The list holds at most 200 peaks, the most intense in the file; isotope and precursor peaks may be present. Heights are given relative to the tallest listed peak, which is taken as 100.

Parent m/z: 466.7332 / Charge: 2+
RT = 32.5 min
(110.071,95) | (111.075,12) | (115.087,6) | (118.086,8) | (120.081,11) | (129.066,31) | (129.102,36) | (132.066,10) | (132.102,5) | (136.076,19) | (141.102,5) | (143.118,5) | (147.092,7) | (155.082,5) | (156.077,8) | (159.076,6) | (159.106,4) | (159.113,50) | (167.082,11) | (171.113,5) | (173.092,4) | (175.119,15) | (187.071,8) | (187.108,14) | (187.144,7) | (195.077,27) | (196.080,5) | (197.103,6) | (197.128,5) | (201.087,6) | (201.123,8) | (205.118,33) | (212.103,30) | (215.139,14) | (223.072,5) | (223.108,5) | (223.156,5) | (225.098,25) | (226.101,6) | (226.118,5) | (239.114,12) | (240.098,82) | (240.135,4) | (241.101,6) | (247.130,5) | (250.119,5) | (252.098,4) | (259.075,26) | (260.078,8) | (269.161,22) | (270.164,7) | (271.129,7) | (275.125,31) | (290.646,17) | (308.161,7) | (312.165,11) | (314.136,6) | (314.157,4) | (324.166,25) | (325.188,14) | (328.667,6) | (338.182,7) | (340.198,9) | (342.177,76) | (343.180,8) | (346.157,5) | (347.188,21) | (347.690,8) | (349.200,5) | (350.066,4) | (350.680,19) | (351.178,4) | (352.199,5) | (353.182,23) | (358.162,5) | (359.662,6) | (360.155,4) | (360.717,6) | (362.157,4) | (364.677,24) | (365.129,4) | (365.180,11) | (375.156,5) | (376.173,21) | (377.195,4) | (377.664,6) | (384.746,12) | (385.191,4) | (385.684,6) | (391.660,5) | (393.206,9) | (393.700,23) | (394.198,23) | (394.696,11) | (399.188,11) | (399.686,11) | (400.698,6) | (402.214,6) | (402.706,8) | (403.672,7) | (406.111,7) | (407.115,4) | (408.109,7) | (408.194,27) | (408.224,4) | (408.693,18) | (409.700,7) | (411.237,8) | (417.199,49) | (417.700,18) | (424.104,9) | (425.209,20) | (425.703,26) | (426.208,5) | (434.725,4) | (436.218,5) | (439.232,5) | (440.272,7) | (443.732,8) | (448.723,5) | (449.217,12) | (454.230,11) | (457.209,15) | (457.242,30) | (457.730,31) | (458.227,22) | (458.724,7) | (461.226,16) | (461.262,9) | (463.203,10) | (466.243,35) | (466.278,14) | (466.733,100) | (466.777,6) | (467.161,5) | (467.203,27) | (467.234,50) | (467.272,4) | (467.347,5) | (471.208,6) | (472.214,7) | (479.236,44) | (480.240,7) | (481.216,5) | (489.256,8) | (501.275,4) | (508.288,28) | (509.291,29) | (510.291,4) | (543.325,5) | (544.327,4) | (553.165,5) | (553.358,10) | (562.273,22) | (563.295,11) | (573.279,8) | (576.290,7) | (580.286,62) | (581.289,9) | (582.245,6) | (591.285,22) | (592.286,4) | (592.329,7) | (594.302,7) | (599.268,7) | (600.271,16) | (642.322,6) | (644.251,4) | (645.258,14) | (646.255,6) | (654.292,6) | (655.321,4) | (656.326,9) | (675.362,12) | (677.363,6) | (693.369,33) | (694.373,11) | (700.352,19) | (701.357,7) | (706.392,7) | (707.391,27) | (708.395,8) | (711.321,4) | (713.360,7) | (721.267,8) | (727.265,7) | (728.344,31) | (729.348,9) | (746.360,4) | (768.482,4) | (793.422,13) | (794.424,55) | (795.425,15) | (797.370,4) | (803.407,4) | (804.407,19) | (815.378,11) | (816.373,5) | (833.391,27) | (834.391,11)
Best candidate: (pyro)-QQLTHHSV, 99%
Modifications: cyclisation to pyroglutamate on the N-terminus; Chemical formula: C40H61N13O13; Precursor error: +0.7 ppm; Bonds covered: 6 of 7; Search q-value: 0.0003; Source protein: Fumarylacetoacetase (FAH, P16930); Residues the ladder does not order: Q1-Q2
Peaks accounted for: 466.733 = p^2+, 110.071 = Imm-H, 240.098 = b2, 342.177 = y3, 580.286 = y5, 479.236 = y4, 205.118 = y2, 693.369 = y6, 457.730 = p-H2O^2+, 275.125 = int(HH), 728.344 = b6, 212.103 = a2, 408.194 = b7^2+, 225.098 = int(HS), 324.166 = y3-H2O, 364.677 = b6^2+, 353.182 = b3, 458.227 = p-H2O^2+ isotope, 591.285 = b5, 562.273 = y5-H2O, 376.173 = int(THH), 347.188 = y6^2+, 700.352 = a6, 804.407 = y7-NH3, 408.693 = b7^2+ isotope, 290.646 = y5^2+, 461.226 = y4-H2O, 187.108 = y2-H2O, 325.188 = a3, 215.139 = int(LT), 239.114 = int(TH), 111.075 = Imm-H isotope, 675.362 = y6-H2O, 454.230 = b4, 694.373 = y6 isotope, 399.188 = b7-H2O^2+, 365.180 = b6^2+ isotope, 399.686 = b7-H2O^2+ isotope, 815.378 = b7, 563.295 = a5, 463.203 = int(THHS), 729.348 = b6 isotope, 581.289 = y5 isotope, 343.180 = y3 isotope, 489.256 = int(LTHH), 402.706 = y7-NH3^2+, 347.690 = y6^2+ isotope, 118.086 = y1, 573.279 = b5-H2O, 187.144 = int(LT-CO), 338.182 = y6-H2O^2+, 701.357 = a6 isotope, 480.240 = y4 isotope, 197.103 = int(HS-CO), 241.101 = b2 isotope, 402.214 = y7-H2O^2+, 226.101 = int(HS) isotope, 352.199 = int(LTH), 223.072 = b2-NH3, 358.162 = int(THH-H2O), 436.218 = b4-H2O, 197.128 = int(LT-H2O), 247.130 = int(HH-CO), 711.321 = b6-NH3, 592.286 = b5 isotope, 362.157 = int(HHS), 797.370 = b7-H2O

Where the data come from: Species of origin: Homo sapiens. The sample: extract: HLA-I bound peptides (immunoprecipitation). The peptides went into the measurement without being digested by a protease. Mass spectrometer: Orbitrap Fusion Lumos. Fragmentation method: HCD.